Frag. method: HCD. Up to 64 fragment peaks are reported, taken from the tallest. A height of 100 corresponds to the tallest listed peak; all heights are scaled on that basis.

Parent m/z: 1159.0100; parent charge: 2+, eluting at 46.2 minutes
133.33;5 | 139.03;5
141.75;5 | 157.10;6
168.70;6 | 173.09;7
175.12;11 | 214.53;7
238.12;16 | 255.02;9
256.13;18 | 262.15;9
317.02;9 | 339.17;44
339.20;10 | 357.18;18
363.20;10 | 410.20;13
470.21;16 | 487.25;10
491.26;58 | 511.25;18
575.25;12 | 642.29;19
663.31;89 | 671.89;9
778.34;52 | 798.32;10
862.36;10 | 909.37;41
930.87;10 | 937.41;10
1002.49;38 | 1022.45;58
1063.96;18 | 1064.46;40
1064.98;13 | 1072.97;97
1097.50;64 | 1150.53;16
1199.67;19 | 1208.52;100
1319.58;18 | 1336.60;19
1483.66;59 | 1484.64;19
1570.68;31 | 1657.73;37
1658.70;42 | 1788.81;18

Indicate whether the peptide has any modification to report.
No, none to report.

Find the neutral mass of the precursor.
A neutral mass of 2316.005 Da follows from (m/z − 1.00728) × 2.

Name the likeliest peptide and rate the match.
TAPSATMSSFQGELMDGDQTSR, almost certain

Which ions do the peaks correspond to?
175.12,y1 +R
262.15,y2 +S
363.20,y3 +T
491.26,y4 +Q
663.31,y6 +GD
778.34,y7 +D
909.37,y8 +M
1022.45,y9 +L
1208.52,y11 +GE
1336.60,y12 +Q
1483.66,y13 +F
1570.68,y14 +S
1657.73,y15 +S
1072.97,y20(2+)
173.09,b2 +TA
357.18,b4 +PS
1063.96,y20-H2O(2+)
1064.46,y20-NH3(2+)
339.17,b4-H2O
410.20,b5-H2O
511.25,b6-H2O
642.29,b7-H2O
238.12,internal APS-H2O
256.13,internal APS
575.25,internal PSATMS